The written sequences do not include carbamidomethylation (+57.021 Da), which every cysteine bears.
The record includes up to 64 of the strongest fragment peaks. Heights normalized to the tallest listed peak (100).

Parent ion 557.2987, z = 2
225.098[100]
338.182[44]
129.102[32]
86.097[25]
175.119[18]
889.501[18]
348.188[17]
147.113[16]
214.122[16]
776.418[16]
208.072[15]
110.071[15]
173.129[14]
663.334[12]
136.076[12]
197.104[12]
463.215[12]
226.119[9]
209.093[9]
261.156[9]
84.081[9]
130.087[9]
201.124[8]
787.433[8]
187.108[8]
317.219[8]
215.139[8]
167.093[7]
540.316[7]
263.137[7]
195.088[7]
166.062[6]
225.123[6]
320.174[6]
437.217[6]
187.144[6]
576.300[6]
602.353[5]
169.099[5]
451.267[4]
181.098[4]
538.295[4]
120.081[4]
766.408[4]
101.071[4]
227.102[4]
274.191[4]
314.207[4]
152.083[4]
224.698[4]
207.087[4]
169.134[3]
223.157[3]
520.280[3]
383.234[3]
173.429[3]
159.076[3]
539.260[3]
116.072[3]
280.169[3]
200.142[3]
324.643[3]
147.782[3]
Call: SHLLSLDSNK (confidence 0.99)
Modified residues: none
Chemical formula: C47H80N14O17
Theoretical neutral mass: 1112.5826 Da
Error: +0.2 ppm
Intensity explained: 63%
Bond coverage: 8 of 9
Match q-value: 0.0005
Source protein: Interphotoreceptor matrix proteoglycan 1 (Impg1, Q8R1W8)
Species: Mus musculus
Residues the ladder does not order: S1-H2
Annotation:
- 84.081: immonium K-NH3
- 86.097: immonium L/I
- 110.071: immonium H
- 129.102: y1-H2O
- 130.087: y1-NH3
- 147.113: y1
- 173.129: internal LS-CO
- 197.104: a2
- 201.124: internal LS
- 207.087: b2-H2O
- 225.098: b2
- 261.156: y2
- 314.207: internal LLS
- 320.174: b3-H2O
- 338.182: b3
- 348.188: y3
- 451.267: b4
- 463.215: y4
- 538.295: b5
- 576.300: y5
- 663.334: y6
- 766.408: b7
- 776.418: y7
- 889.501: y8

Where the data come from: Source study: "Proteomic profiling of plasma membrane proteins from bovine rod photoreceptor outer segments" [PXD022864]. Species listed for the study: Bos taurus and Mus musculus. Sample details: material: retina serial section; section number: 1. The proteins were cleaved with trypsin. Which instrument and fragmentation? Q Exactive HF and HCD.